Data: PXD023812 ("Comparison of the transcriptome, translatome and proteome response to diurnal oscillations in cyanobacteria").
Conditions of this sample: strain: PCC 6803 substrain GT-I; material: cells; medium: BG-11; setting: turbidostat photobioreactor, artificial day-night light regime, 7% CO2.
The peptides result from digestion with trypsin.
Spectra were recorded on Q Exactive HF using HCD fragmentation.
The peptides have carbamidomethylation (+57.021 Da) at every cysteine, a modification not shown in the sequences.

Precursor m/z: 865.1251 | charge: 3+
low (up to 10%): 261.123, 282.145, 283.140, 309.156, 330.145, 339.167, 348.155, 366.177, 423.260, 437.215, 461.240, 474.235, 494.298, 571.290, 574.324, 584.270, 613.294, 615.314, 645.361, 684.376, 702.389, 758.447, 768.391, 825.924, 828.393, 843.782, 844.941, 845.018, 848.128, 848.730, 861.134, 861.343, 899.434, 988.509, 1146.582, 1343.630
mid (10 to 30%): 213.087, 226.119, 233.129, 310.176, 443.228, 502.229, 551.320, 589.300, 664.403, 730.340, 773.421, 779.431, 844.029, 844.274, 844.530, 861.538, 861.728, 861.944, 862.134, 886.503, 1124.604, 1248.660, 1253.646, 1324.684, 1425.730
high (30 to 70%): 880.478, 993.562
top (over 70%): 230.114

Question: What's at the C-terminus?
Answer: Lysine, symbol K.

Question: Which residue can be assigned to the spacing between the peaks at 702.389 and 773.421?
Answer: Delta = 71.032; match: alanine (A) (residue mass 71.037).

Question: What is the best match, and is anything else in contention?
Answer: GAPYSIIALGPQTAEMITDLGAIYK
Reliability: very strong, 99%

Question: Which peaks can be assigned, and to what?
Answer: internal QT (230.114); y8 (880.478); y9 (993.562); y11 (1253.646); y10 (1124.604); y7 (779.431); y2 (310.176); y6 (664.403); y5 (551.320); y12 (1324.684); b3 (226.119); y13 (1425.730); internal PY-CO (233.129); b9 (886.503); b8 (773.421); b6 (589.300); internal PYS-H2O (330.145); y3 (423.260); b6-H2O (571.290); b7 (702.389); internal PYS (348.155); internal PY (261.123); internal GPQ (283.140); y15(2+) (825.924); internal PYSII (574.324); internal PYSIIA (645.361); internal PYSI (461.240); y4 (494.298); y14-H2O(2+) (768.391); b7-H2O (684.376)

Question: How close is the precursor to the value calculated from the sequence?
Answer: The expected m/z is 865.1243, making the error +1.0 ppm.

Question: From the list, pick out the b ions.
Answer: b3, b6, b7, b8 and b9.

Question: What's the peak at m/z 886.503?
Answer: The ion at m/z 886.503 is b9, corresponding to the first 9 residues (GAPYSIIAL), charge 1+.